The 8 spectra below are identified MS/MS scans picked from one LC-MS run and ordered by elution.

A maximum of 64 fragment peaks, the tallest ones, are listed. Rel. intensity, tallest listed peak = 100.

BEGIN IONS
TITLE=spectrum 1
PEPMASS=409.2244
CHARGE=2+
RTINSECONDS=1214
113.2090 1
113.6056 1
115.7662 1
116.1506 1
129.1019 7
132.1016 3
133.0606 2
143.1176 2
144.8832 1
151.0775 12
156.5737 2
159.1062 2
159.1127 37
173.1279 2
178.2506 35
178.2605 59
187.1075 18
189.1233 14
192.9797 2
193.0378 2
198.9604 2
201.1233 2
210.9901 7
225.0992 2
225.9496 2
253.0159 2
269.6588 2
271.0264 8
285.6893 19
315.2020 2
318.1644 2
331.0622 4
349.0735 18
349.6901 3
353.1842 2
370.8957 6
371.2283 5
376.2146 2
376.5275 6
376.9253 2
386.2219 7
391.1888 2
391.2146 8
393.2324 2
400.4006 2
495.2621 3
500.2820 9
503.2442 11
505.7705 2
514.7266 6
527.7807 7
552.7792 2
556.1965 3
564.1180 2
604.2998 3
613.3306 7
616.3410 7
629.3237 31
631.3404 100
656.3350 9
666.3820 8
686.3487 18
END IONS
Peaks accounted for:
132.1016,y1
159.1127,a2
187.1075,b2
189.1233,y2
315.2020,b3
318.1644,y3
500.2820,b6
503.2442,y6
613.3306,y7-H2O
629.3237,b7
631.3404,y7
686.3487,b8
Interpretation: SVKGGAEGL (confident)
Modifications: none
Share of listed intensity explained: 46%
From protein: Nestin (NES, P48681)
Order not fixed by the main ion series: S1-V2, G4-A6

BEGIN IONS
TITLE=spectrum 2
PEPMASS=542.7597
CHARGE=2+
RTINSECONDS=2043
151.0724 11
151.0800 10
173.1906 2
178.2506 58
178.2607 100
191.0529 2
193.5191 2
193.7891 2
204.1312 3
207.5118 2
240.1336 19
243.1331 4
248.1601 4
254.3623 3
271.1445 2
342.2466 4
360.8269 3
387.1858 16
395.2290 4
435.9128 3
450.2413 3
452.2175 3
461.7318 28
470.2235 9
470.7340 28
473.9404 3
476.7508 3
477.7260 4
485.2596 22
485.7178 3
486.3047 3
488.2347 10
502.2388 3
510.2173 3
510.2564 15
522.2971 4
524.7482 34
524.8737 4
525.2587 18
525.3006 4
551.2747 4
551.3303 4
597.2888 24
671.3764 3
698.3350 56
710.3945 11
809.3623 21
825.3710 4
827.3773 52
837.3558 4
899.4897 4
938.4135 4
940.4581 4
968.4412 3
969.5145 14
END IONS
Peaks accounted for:
240.1336,b3-H2O
243.1331,int(IE)
248.1601,y2
387.1858,b4
395.2290,y3
461.7318,y8-H2O^2
470.2235,b5-H2O
470.7340,y8^2
488.2347,b5
510.2564,y4
597.2888,y5
698.3350,y6
809.3623,y7-H2O
827.3773,y7
837.3558,b8
938.4135,b9
940.4581,y8
Interpretation: GSIETSDFTK (confident)
Modifications: none
Share of listed intensity explained: 45%
From protein: Ubiquitin-conjugating enzyme E2 J2 (UBE2J2, Q8N2K1)
Order not fixed by the main ion series: G1-S2

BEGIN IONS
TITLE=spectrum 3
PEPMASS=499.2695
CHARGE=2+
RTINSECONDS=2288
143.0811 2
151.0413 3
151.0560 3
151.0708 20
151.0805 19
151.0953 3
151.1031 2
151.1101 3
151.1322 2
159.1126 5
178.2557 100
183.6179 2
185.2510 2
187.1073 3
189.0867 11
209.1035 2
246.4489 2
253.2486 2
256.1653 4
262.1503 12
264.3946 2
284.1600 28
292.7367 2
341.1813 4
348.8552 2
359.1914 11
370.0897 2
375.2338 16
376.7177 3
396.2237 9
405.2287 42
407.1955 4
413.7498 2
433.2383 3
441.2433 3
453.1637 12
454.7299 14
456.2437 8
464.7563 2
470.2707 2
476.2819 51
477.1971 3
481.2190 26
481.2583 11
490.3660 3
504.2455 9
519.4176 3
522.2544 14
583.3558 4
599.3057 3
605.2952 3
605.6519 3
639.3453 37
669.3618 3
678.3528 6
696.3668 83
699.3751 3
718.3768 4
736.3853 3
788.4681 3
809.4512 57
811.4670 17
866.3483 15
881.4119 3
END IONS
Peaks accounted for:
189.0867,b2
262.1503,y2
284.1600,b3-H2O
341.1813,b4-H2O
359.1914,b4
375.2338,y3
396.2237,y7-H2O^2
405.2287,y7^2
476.2819,y4
504.2455,b5-H2O
522.2544,b5
605.2952,b6-H2O
639.3453,y5
678.3528,y6-H2O
696.3668,y6
718.3768,b7-H2O
736.3853,b7
809.4512,y7
Interpretation: STLGYTISR (confident)
Modifications: none
Share of listed intensity explained: 54%
From protein: DnaJ homolog subfamily C member 18 (DNAJC18, Q9H819)
Order not fixed by the main ion series: S1-T2, S8-R9

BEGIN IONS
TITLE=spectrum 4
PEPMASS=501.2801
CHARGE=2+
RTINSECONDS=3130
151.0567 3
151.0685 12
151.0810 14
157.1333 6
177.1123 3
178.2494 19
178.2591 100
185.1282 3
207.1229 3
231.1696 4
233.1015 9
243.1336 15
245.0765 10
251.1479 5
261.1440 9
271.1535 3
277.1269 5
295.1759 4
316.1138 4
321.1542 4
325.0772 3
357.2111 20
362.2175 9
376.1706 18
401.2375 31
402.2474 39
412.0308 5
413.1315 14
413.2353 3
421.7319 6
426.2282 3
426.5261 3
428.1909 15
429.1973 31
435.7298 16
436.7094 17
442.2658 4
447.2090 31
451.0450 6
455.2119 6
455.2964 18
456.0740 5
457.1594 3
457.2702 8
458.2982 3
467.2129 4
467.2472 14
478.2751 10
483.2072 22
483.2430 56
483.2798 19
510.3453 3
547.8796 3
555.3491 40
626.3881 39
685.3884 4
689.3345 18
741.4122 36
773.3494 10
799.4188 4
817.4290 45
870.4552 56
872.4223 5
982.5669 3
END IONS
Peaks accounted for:
157.1333,a2
185.1282,b2
243.1336,y2-H2O
261.1440,y2
316.1138,int(ADE)
376.1706,y3
429.1973,y4-H2O
435.7298,b8^2
442.2658,b4
447.2090,y4
555.3491,b5
626.3881,b6
689.3345,y6
741.4122,b7
799.4188,y7-H2O
817.4290,y7
870.4552,b8
Interpretation: ALKELADEL (confident)
Modifications: none
Share of listed intensity explained: 40%
From protein: E3 ubiquitin-protein ligase TRIM58 (TRIM58, Q8NG06)
Order not fixed by the main ion series: A1-L2

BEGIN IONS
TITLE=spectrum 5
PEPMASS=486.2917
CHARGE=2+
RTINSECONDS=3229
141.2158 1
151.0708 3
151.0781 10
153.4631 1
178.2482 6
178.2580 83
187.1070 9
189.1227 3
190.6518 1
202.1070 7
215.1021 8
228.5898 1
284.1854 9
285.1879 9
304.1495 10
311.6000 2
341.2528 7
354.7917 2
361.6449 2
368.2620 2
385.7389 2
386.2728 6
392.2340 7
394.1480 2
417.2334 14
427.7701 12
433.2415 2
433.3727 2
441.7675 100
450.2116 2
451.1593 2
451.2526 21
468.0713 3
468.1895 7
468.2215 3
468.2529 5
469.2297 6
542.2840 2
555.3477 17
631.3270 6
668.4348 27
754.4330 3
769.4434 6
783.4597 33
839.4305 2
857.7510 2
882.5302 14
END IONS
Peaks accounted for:
187.1070,int(DV-CO)
189.1227,y2
215.1021,int(DV)
304.1495,y3
341.2528,b3
392.2340,b7^2
417.2334,y4
441.7675,b8^2
555.3477,b5
631.3270,y6
668.4348,b6
783.4597,b7
882.5302,b8
Interpretation: KVIDVIDVA (confident)
Modifications: none
Share of listed intensity explained: 52%
From protein: Lysine-specific demethylase 7A (KDM7A, Q6ZMT4)
Order not fixed by the main ion series: K1-I3, D4-V5

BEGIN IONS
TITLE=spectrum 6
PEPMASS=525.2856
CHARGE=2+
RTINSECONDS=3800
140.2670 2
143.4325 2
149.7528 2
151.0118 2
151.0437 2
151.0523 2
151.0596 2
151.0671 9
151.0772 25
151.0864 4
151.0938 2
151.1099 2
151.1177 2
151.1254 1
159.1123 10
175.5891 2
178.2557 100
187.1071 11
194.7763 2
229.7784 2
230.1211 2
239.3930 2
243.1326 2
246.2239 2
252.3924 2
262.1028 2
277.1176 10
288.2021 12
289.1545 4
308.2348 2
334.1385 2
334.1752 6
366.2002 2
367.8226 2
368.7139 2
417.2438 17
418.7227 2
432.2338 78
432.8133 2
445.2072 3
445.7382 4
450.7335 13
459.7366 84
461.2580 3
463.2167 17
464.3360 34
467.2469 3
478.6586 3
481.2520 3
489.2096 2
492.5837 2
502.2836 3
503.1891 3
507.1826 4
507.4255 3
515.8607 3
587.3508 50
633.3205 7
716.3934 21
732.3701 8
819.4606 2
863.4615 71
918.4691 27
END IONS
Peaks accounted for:
159.1123,a2
187.1071,b2
243.1326,int(LE)
277.1176,int(FE)
288.2021,y2
334.1385,int(FEG)
334.1752,b3
417.2438,y3
432.2338,y7^2
445.2072,b4-H2O
450.7335,b8-H2O^2
459.7366,b8^2
463.2167,b4
587.3508,y5
633.3205,b6
716.3934,y6
863.4615,y7
918.4691,b8
Interpretation: SVFEGLERL (confident)
Modifications: none
Share of listed intensity explained: 62%
From protein: Transforming growth factor beta activator LRRC33 (NRROS, Q86YC3)
Order not fixed by the main ion series: S1-V2, G5-L6

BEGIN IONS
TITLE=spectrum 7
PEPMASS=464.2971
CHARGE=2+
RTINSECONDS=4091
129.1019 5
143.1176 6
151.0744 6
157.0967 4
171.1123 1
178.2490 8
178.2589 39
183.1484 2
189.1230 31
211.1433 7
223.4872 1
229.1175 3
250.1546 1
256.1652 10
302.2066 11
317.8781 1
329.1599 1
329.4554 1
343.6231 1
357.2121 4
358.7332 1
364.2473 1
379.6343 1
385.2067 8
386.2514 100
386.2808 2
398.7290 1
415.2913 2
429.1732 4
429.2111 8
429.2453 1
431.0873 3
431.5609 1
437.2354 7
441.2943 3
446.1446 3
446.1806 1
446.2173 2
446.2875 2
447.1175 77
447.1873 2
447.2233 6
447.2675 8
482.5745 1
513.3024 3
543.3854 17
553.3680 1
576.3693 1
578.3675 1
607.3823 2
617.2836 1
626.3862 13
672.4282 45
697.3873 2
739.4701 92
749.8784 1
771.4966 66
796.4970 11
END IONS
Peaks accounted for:
129.1019,a2
157.0967,b2
171.1123,y2-H2O
189.1230,y2
229.1175,int(VE)
256.1652,b3
302.2066,y3
357.2121,a4
385.2067,b4
386.2514,y7^2
415.2913,y4
513.3024,b5
543.3854,y5
626.3862,b6
672.4282,y6
739.4701,b7
771.4966,y7
796.4970,b8
Interpretation: GVVEKLIGL (confident)
Modifications: none
Share of listed intensity explained: 66%
From protein: Synaptic vesicle membrane protein VAT-1 homolog-like (VAT1L, Q9HCJ6)
Order not fixed by the main ion series: G1-V2

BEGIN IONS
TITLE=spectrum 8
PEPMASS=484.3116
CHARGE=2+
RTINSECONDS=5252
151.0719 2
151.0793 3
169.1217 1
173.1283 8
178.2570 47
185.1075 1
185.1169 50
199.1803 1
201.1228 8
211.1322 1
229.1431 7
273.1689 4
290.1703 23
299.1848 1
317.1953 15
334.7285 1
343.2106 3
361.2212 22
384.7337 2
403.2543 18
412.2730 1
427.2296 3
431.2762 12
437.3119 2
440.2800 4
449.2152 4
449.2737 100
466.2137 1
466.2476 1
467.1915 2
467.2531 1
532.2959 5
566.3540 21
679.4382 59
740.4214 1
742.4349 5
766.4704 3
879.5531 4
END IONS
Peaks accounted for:
199.1803,a2
437.3119,b4
566.3540,b5
679.4382,b6
766.4704,b7
879.5531,b8
Interpretation: LLPLELSLA-[Amidated] (confident)
Modifications: amidation on the C-terminus
Share of listed intensity explained: 20%
From protein: Draxin (DRAXIN, Q8NBI3)
Order not fixed by the main ion series: L1-L4

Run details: Species: Homo sapiens. Conditions of this sample: material: brain tumor tissue; clinical group: medulloblastoma; extract: HLA class I immunoprecipitation (W6/32). No enzymatic digestion preceded the measurement of these peptides. Mass spectrometer: Orbitrap Fusion Lumos. Fragmentation method: CID.